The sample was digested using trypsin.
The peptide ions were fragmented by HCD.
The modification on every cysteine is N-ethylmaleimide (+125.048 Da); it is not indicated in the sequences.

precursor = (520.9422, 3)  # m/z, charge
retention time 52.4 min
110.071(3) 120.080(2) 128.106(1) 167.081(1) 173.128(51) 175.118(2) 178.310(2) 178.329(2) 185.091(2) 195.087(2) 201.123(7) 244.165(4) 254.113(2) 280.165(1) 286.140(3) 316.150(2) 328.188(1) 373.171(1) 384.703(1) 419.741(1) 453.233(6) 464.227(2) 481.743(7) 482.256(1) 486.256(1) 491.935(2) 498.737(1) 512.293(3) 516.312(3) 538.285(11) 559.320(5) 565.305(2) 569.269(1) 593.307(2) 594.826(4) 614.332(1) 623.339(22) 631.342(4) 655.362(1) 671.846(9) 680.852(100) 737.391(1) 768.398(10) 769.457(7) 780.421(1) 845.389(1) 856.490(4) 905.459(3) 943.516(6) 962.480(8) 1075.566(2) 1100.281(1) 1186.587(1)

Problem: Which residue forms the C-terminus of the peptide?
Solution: It is arginine (R).

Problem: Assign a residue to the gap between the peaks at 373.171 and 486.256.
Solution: Gap of 113.085 observed, consistent with residue mass 113.084 for leucine or isoleucine (L/I).

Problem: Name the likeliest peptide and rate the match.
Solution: SIDGLLGHHDLVER (confidence 99%)

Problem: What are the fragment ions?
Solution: y12^2 = 680.852, a2 = 173.128, y11^2 = 623.339, y9^2 = 538.285, y6 = 768.398, y12-H2O^2 = 671.846, y8 = 962.480, b2 = 201.123, y8^2 = 481.743, y7^2 = 453.233, y10^2 = 594.826, y5 = 631.342, y7 = 905.459, internal IDG = 286.140, immonium H = 110.071, y4 = 516.312, y1 = 175.118, y9 = 1075.566, b3 = 316.150, internal GH = 195.087, y13^3 = 491.935, b5 = 486.256, y6^2 = 384.703, y13^2 = 737.391, y11-H2O^2 = 614.332, internal DLV = 328.188, b4 = 373.171